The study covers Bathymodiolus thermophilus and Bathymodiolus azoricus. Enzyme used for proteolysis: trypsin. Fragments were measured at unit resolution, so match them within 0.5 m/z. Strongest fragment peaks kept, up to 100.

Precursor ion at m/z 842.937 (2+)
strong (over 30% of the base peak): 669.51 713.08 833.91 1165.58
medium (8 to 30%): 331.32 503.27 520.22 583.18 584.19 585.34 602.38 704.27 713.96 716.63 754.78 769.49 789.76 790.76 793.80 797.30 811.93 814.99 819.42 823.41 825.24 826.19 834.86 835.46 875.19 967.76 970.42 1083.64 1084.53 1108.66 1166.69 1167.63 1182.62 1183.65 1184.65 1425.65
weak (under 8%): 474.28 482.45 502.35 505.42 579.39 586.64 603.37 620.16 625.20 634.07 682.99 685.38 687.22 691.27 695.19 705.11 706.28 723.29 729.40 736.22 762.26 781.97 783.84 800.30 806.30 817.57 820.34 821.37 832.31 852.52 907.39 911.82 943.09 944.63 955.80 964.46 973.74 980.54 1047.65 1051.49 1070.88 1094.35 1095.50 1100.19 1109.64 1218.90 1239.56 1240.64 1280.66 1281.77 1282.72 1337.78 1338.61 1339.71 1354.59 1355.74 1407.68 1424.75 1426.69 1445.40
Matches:
  FISGN(deam)GGAQHIVGDALK (confidence 0.99)
Mods: deamidation on N5
Elemental formula: C74H117N21O24
Explained intensity: 46%
Bond coverage: 14 of 16
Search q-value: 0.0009
Observed mass: 1683.859 Da
Residues the ladder does not order: G7-A8, L16-K17
Annotated peaks: y3 331.32, b5-H2O 502.35, y5 or b5-NH3 503.27, b5 520.22, y6 602.38, y6+i 603.37, y14^2 669.51, y15^2 713.08, y16^2 769.49, prec-H2O^2 833.91, y8-NH3 835.46, y8 852.52, b10 970.42, y9 980.54, b11 1083.64, b11+i 1084.53, y11 1108.66, y11+i 1109.64, y12 1165.58, y12+i 1166.69, b12 1182.62, b13 1239.56, b13+i 1240.64, y13 1280.66, y13+i 1281.77, b14 1354.59, b14+i 1355.74, y15 1424.75, b15 1425.65, b15+i 1426.69